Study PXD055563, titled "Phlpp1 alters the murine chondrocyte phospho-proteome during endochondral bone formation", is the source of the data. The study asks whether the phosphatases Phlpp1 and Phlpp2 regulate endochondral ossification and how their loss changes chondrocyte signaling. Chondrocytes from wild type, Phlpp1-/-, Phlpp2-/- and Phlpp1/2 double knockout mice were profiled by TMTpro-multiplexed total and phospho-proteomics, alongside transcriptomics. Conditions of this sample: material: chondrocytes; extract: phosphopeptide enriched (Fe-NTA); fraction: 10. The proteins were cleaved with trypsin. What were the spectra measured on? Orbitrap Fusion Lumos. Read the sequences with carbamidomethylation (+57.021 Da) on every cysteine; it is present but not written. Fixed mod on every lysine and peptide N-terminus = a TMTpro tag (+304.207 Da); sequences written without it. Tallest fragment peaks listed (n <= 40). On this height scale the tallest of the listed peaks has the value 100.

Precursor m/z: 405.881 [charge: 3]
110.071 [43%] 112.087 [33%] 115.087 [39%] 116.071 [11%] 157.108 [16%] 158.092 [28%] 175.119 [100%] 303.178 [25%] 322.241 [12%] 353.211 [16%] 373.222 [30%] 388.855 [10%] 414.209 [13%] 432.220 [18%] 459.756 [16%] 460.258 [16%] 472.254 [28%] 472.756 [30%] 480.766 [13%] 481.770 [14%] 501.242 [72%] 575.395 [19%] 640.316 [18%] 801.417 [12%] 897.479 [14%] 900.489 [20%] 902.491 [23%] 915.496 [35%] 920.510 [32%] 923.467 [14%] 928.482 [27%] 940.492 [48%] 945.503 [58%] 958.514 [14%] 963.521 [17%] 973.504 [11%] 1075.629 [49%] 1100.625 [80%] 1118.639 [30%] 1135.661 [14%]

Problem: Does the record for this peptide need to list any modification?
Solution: Yes - phosphorylation on S3.

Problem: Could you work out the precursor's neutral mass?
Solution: The calculation (m/z − 1.00728) × 3 returns 1214.621 Da.

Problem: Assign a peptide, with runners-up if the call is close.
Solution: RRS(ph)EGAR, high, 99%

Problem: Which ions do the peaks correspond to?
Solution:
112.087	Imm-R-17
157.108	y(1)-18
158.092	y(1)-17
175.119	y(1)
303.178	y(3)
373.222	p-98^3
414.209	y(4)-18
432.220	y(4)
501.242	y(5)-98

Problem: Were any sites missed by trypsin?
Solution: Count: 2. Location: after R1 and R2.

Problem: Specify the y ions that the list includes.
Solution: y1, y3 and y4.